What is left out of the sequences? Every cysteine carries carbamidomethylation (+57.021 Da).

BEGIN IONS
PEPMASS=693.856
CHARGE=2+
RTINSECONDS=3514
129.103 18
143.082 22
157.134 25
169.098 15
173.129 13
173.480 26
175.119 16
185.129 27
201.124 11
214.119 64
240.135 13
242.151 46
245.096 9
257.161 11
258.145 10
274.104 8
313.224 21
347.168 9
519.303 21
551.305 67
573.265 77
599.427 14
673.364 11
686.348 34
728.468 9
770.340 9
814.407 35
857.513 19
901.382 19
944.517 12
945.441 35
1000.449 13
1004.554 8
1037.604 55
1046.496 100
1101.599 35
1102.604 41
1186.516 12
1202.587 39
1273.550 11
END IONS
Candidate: ALGVTMQLPEGDR (very high)
PTMs: none
Matched intensity: 47%
Cleavages seen: 9 of 12
Protein match: ATP-dependent zinc metalloprotease FtsH (ftsH, Q72CK5)
Location: 443-455
Species: Nitratidesulfovibrio vulgaris
Neutral mass: 1385.697 Da
Assignments:
- a(2), 157.134
- int VT-CO, 173.129
- y(1), 175.119
- b(2), 185.129
- int VT, 201.124
- int GVT-H2O, 240.135
- b(3), 242.151
- int GVT, 258.145
- y(3), 347.168
- y(5), 573.265
- y(6), 686.348
- y(7), 814.407
- y(8), 945.441
- y(9), 1046.496
- y(11), 1202.587
Likely co-fragmented peptide: AAAAPM[+15.9949]EEVIVLR (2+), giving b(2) 143.082, b(3) 214.119, y(5) 599.427, y(6) 728.468, y(7) 857.513, y(8) 1004.554, y(9) 1101.599

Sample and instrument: Sample source (organism): Nitratidesulfovibrio vulgaris str. Hildenborough. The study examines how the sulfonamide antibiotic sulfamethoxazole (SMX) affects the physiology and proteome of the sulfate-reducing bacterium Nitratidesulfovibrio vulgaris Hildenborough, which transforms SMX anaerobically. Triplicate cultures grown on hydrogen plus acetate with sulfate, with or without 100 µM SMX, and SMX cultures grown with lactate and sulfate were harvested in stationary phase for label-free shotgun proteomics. Cleaved with trypsin. Mass spectrometer: Orbitrap Fusion. Fragmentation method: HCD.